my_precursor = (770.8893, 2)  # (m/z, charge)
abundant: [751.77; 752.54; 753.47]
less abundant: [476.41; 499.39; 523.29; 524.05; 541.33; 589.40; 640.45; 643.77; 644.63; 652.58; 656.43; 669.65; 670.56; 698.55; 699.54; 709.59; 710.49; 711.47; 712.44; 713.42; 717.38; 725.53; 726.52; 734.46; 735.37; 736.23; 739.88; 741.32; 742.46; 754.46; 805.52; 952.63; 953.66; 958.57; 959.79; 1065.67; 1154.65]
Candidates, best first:
1) AFEQLM[Oxidation]TDLTLSR | almost certain, 99%
Modifications: oxidation on M6 | Calculated mass: 1539.7603 Da | Error: +2.4 ppm | From protein: CREB-regulated transcription coactivator 3 (CRTC3, Q6UUV7) | Precursor neutral mass: 1539.764 Da | Order not fixed by the main ion series: A1-M6, T7-R13
Identified fragments: 476.41 [y4 or b4], 589.40 [b5 or y5], 805.52 [y7], 952.63 [y8 or b8], 1065.67 [y9 or b9]

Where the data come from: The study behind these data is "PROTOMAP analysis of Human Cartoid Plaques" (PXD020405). In terms of species, the sample is from Homo sapiens. Recorded for this sample: material: carotid atherosclerotic plaque tissue; clinical group: carotid atherosclerosis; method: SDS-PAGE in-gel tryptic digest, label-free LC-MS/MS; fraction: gel band 7. Digested with trypsin. The peptide ions were fragmented by CID. Low-resolution MS/MS; allow 0.5 m/z on fragment masses.